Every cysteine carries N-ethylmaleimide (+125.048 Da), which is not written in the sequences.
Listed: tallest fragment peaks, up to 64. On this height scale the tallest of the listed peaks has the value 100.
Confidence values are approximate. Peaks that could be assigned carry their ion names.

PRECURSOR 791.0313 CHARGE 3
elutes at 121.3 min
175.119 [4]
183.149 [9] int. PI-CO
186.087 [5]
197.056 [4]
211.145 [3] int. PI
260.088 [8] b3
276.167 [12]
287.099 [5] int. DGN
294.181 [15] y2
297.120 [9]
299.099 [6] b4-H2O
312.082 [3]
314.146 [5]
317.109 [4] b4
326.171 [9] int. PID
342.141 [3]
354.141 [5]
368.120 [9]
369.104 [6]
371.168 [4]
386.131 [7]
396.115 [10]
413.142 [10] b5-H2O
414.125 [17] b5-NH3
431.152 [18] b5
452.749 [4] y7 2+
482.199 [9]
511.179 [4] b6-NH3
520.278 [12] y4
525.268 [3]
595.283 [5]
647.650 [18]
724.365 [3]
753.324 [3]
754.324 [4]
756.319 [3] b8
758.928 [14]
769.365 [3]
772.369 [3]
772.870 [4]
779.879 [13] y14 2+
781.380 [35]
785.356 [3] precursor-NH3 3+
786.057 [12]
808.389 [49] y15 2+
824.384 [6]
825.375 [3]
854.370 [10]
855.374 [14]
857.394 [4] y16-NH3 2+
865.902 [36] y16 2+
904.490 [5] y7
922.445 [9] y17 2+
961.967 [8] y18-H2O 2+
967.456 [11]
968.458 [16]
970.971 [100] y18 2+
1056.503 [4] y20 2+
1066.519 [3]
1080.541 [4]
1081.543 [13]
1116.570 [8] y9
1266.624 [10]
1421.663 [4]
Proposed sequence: SGDGNPIDGPSGSNPDDRIPEFK
Assignment confidence: almost certain
Monoisotopic mass: 2370.0724 Da; Matched intensity: 55%; Precursor neutral mass: 2370.072 Da; Stretches of unproven order: S1-D3, P10-N14, P15-D16, D17-I19, P20-E21, F22-K23
Probably co-isolated: QGQGQIITCSGSFK, charge 2, m/z 789.88; its peaks: 186.087 = b2, 314.146 = b3, 371.168 = b4, 525.268 = y5, 753.324 = y6, 854.370 = y7, 967.456 = y8, 1080.541 = y9

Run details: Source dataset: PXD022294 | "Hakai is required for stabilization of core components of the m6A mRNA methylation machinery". The sample was prepared from Drosophila melanogaster. The sample: strain: S2R+; material: cells; genotype: control knockdown (lacZ dsRNA). The digest was prepared with trypsin. Fragmentation was carried out by HCD, with Q Exactive Plus as the instrument.